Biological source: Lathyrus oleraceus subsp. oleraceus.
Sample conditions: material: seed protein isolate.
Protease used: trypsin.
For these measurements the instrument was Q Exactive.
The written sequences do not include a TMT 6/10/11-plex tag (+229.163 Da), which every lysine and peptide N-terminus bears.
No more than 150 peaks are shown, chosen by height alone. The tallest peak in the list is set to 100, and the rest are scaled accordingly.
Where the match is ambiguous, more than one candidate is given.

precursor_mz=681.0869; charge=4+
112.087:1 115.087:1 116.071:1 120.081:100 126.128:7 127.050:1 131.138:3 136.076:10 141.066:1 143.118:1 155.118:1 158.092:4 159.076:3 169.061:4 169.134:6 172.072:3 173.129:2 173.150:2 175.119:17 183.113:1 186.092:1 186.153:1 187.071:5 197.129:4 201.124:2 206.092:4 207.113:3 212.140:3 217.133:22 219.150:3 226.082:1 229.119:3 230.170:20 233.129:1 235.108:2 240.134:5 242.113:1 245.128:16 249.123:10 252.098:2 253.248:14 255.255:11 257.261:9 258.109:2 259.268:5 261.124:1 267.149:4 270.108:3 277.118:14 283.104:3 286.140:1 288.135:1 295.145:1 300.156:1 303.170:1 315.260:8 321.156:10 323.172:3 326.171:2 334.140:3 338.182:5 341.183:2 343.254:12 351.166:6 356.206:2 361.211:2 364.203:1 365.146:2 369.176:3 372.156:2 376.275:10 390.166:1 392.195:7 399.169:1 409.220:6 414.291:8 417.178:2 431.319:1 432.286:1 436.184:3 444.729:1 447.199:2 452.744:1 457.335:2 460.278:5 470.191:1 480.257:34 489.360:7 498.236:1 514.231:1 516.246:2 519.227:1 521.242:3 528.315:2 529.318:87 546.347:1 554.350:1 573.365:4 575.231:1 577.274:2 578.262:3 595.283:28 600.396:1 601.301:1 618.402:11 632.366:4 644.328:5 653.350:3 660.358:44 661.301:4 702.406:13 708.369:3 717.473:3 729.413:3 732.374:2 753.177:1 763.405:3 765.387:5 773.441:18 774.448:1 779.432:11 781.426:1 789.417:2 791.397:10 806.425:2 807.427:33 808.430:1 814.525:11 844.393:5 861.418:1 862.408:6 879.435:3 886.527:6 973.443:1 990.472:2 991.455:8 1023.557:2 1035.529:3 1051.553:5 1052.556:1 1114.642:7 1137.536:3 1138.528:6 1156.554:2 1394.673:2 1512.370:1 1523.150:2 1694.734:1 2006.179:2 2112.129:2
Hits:
1) IADMFPFFEGT(-18.01)VFENGIDAAYR [0.55]
2) IADMFPFFE(-18.01)GTVFENGIDAAYR [0.20]
3) IADMFPFFEGTVFE(-18.01)NGIDAAYR [0.10]
Observed mass: 2720.318 Da
Identified fragments for the leading candidate: 120.08: imm. F | 529.32: b3 | 660.36: b4 | 480.26: y4 | 807.43: b5 | 595.28: y5 | 217.13: int. FP-CO | 230.17: whole tag | 175.12: y1 | 245.13: int. FP | 277.12: int. FE | 343.25: b1 | 779.43: a5 | 136.08: imm. Y | 321.16: y2-NH3 | 249.12: int. FE-CO | 414.29: b2 | 315.26: a1 | 991.46: y9-NH3 | 126.13: tag reporter | 392.20: y3-NH3 | 862.41: y8-NH3 | 409.22: y3 | 338.18: y2 | 765.39: y7 | 187.07: int. AD | 240.13: int. GT(-18.01)V | 1051.55: b7 | 632.37: a4 | 267.15: int. FF-CO | 661.30: int. PFFEGT(-18.01) | 158.09: y1-NH3 | 369.18: int. EGT(-18.01)V | 172.07: int. NG | 521.24: int. PFFE | 131.14: tag reporter | 229.12: int. ID | 270.11: int. EGT(-18.01) | 879.44: y8 | 159.08: int. AD-CO | 1137.54: y10-H2O | 578.26: y5-NH3 | 207.11: int. AY-CO | 334.14: int. FEG | 708.37: y6 | 990.47: y9-H2O | 258.11: int. DAA | 417.18: int. FEGT(-18.01) | 252.10: int. EGT(-18.01)-H2O | 1394.67: y13 | 201.12: int. ID-CO | 577.27: y5-H2O | 789.42: b5-H2O | 1023.56: a7 | 235.11: int. AY | 295.15: int. FF | 112.09: imm. R-NH3 | 1052.56: b7 13C | 861.42: y8-H2O | 155.12: int. T(-18.01)V-CO | 286.14: int. GID | 183.11: int. T(-18.01)V | 141.07: int. GT(-18.01) | 300.16: int. IDA | 808.43: b5 13C